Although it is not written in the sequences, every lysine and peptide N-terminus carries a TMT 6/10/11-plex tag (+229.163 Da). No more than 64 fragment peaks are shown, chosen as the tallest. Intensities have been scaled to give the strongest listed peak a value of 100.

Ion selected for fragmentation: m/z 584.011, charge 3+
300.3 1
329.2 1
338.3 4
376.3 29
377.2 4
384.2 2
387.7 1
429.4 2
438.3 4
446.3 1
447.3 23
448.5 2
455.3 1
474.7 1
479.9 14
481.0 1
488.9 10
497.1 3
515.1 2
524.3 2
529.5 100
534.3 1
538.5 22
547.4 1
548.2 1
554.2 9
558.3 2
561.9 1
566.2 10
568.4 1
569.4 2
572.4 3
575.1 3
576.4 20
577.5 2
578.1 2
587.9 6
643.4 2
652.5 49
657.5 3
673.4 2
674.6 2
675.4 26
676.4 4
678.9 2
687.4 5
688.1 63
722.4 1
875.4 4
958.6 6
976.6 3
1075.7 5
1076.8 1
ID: ALDQFATVVEAK
P(correct): 0.99
Also possible: none in contention
Formula: C74[13C]8H134N16[15N]2O23
Share of listed intensity explained: 83%
Backbone bonds with an ion: 5 of 11
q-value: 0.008
Source protein: Very long-chain specific acyl-CoA dehydrogenase, mitochondrial (Acadvl, P50544)
Location: 540-551
Taxon: Mus musculus
Measured neutral mass: 1749.011 Da
Peak identities: 529.5 -> b8-H2O(2+) or b3, 688.1 -> b11(2+), 652.5 -> b10(2+), 376.3 -> y1, 675.4 -> y4, 447.3 -> y2, 538.5 -> b8(2+) or y8-H2O(2+), 576.4 -> y3, 479.9 -> b7-H2O(2+), 488.9 -> b7(2+), 587.9 -> b9(2+), 958.6 -> b7-H2O, 1075.7 -> b8, 676.4 -> y4 13C, 338.3 -> y4(2+), 377.2 -> y1 13C, 976.6 -> b7, 448.5 -> y2 13C, 577.5 -> y3 13C, 1076.8 -> b8 13C

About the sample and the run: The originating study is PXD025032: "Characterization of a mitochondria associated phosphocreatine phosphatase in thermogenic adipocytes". The biological source of the sample is Mus musculus. Proteins were cut into peptides with trypsin. Instrument: Orbitrap Fusion Lumos; fragmentation: CID. MS2 resolution: low (0.5 m/z tolerance).